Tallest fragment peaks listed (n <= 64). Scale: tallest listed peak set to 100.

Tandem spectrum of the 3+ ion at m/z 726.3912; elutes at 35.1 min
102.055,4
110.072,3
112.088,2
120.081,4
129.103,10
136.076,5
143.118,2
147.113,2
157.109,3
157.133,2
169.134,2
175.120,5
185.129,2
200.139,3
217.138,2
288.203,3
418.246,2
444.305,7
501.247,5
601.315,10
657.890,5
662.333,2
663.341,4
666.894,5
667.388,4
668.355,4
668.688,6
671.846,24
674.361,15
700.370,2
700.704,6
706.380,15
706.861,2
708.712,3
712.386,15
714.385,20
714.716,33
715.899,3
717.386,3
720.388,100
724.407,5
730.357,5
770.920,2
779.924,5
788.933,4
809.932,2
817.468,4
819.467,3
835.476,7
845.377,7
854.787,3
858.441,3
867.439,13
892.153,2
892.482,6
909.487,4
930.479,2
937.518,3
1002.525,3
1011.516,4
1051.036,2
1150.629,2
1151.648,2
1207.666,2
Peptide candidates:
1. RVMVDEDRLLDYLDRIR, probability 99%
Modifications: none
Formula: C93H157N29O29S
Theoretical neutral mass: 2176.1423 Da
Error: +4.4 ppm
Share of listed intensity explained: 58%
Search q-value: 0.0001
Source protein: ATPase (SAMN02745219_02880, A0A1M6KGH9)
Observed mass: 2176.152 Da
Order taken from the database: V2-D5, L9-D11, Y12-D14
Matched peaks: y1 = 175.120, y2 = 288.203, y3 = 444.305, y6 = 835.476, y6(2+) = 418.246, y10(2+) = 666.894, y11(2+) = 724.407, y12(2+) = 788.933, y16(3+) = 674.361, b5 = 601.315, b6 = 730.357, b7 = 845.377, b8(2+) = 501.247, b11(2+) = 671.846, b14(2+) = 867.439, y1-H2O = 157.109, y6-H2O = 817.468, y10-H2O(2+) = 657.890, y11-NH3(2+) = 715.899, y12-H2O(2+) = 779.924, y16-NH3(2+) = 1002.525, b2-NH3(2+) = 120.081, b11-NH3(2+) = 663.341, precursor-H2O(3+) = 720.388, imm. E = 102.055, imm. R-NH3 = 112.088, imm. Y = 136.076

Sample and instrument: Origin (species): Desulfofundulus sp. TPOSR. Sample details: strain: TPOSR (DSM 110707); genome: GCF_011393055.1; material: cells; treatment: lactate (20 mM) as electron donor; time: mid-exponential phase. The enzyme used for digestion was trypsin. Setup: Orbitrap Exploris 480, HCD.